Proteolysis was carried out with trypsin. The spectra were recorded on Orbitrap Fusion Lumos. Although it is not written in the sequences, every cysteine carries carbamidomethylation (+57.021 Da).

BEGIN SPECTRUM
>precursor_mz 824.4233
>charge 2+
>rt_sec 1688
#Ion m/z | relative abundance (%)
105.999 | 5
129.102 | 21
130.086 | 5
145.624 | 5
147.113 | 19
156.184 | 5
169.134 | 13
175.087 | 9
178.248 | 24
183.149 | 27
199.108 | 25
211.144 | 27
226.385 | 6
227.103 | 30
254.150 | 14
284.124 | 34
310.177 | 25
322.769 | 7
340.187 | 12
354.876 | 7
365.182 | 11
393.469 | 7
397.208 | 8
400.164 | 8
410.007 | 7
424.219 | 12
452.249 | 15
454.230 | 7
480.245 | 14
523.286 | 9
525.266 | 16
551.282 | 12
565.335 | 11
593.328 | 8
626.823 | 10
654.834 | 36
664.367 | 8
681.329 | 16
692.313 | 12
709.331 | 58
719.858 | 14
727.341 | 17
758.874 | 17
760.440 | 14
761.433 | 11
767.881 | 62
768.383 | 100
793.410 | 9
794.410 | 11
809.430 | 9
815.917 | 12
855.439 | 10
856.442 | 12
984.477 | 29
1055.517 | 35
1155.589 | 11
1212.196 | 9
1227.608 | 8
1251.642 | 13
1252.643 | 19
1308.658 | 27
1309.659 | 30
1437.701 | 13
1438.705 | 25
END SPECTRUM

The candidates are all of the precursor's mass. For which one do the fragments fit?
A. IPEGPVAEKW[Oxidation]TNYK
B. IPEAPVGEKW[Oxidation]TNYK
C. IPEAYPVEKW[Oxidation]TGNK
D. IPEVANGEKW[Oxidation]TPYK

A, peptide IPEGPVAEKW[Oxidation]TNYK. Matching b and y ions: 19 for A, 15 for B, 7 for C and 8 for D.

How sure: 0.90
Annotated peaks: {"129.102": "y1-H2O", "130.086": "y1-NH3", "147.113": "y1", "183.149": "a2", "199.108": "int PE-CO", "211.144": "b2", "227.103": "int PE", "254.150": "int GPV", "284.124": "int PEG", "310.177": "y2", "340.187": "b3", "397.208": "b4", "424.219": "y3", "452.249": "b9-H2O++", "480.245": "int PEGPV", "525.266": "y4", "551.282": "int PEGPVA", "565.335": "a6", "593.328": "b6", "654.834": "y11++", "664.367": "b7", "709.331": "y5-H2O", "727.341": "y5", "758.874": "y13-H2O++", "767.881": "y13++", "768.383": "y13++ M+1", "793.410": "b8", "815.917": "prec-NH3++", "855.439": "y6", "984.477": "y7", "1055.517": "y8", "1251.642": "y10", "1252.643": "y10 M+1", "1308.658": "y11", "1309.659": "y11 M+1", "1437.701": "y12"}